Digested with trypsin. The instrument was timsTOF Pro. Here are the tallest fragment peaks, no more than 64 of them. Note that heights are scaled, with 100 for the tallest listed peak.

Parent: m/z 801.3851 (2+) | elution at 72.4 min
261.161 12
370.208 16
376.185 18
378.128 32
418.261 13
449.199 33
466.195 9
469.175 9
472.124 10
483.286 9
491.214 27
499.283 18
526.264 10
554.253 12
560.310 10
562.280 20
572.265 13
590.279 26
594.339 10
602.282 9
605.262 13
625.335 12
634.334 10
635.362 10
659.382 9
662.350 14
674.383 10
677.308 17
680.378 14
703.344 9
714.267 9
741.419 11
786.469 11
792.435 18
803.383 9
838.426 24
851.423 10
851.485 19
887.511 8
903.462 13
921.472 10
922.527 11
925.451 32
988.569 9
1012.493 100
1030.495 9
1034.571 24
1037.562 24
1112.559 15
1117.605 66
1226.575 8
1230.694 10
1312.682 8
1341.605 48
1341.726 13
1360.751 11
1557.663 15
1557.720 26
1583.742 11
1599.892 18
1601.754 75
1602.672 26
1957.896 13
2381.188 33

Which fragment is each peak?
418.261: y4, 634.334: y6, 838.426: y8, 925.451: y9, 1012.493: y10, 1226.575: y12, 1341.605: y13, 261.161: b2, 376.185: b3, 491.214: b4, 590.279: b5, 677.308: b6, 572.265: b5-H2O, 562.280: a5, 1601.754: precursor, 378.128: internal FDD

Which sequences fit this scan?
IFDDVSSGFSELASK
Match confidence: confident
Probably co-isolated: IQQIETTLNILDAK/2 at m/z 800.45, with 370.208: b3, 483.286: b4, 786.469: y7, 887.511: y8, 1117.605: y10